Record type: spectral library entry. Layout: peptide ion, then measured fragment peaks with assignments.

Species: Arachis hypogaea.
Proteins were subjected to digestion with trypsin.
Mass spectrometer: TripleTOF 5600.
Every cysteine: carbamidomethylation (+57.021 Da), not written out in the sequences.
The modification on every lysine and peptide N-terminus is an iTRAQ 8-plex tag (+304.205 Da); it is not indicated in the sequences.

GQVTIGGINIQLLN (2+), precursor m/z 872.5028
m/z 133.056 intensidad 8
m/z 136.074 intensidad 16
m/z 138.054 intensidad 11
m/z 145.098 intensidad 10
m/z 199.178 intensidad 10
m/z 200.136 intensidad 16
m/z 201.180 intensidad 11
m/z 204.082 intensidad 18
m/z 219.188 intensidad 9
m/z 227.170 intensidad 10
m/z 228.130 intensidad 23
m/z 242.150 intensidad 14 = internal IQ
m/z 246.144 intensidad 16 = y2
m/z 259.094 intensidad 11
m/z 285.157 intensidad 8 = internal GIN
m/z 305.209 intensidad 10
m/z 323.217 intensidad 9
m/z 343.176 intensidad 8
m/z 355.224 intensidad 7
m/z 355.240 intensidad 8
m/z 356.192 intensidad 16 = internal NIQ
m/z 362.226 intensidad 8
m/z 369.220 intensidad 10
m/z 404.281 intensidad 11
m/z 451.315 intensidad 12
m/z 452.253 intensidad 9
m/z 455.262 intensidad 13
m/z 459.284 intensidad 8
m/z 469.296 intensidad 9
m/z 487.291 intensidad 7 = y4
m/z 490.288 intensidad 18 = b2
m/z 490.310 intensidad 8
m/z 566.286 intensidad 8
m/z 572.846 intensidad 8
m/z 589.341 intensidad 14
m/z 589.366 intensidad 24 = b3
m/z 690.384 intensidad 13
m/z 690.408 intensidad 37 = b4
m/z 690.428 intensidad 14
m/z 785.477 intensidad 16 = b5-H2O
m/z 803.478 intensidad 26
m/z 803.503 intensidad 45 = b5
m/z 804.529 intensidad 9
m/z 860.516 intensidad 18 = b6
m/z 860.523 intensidad 8
m/z 917.499 intensidad 11
m/z 917.528 intensidad 59 = b7
m/z 917.567 intensidad 18
m/z 917.594 intensidad 10
m/z 918.551 intensidad 11
m/z 1003.606 intensidad 8
m/z 1030.607 intensidad 23
m/z 1030.620 intensidad 19 = b8
m/z 1030.627 intensidad 10
m/z 1030.655 intensidad 24
m/z 1144.630 intensidad 13
m/z 1144.650 intensidad 48 = b9
m/z 1144.696 intensidad 56
m/z 1257.749 intensidad 100 = b10
m/z 1257.801 intensidad 11
m/z 1368.771 intensidad 12 = b11-NH3
m/z 1385.825 intensidad 18 = b11
m/z 1498.868 intensidad 20 = b12
m/z 1498.915 intensidad 25
Conf.: secure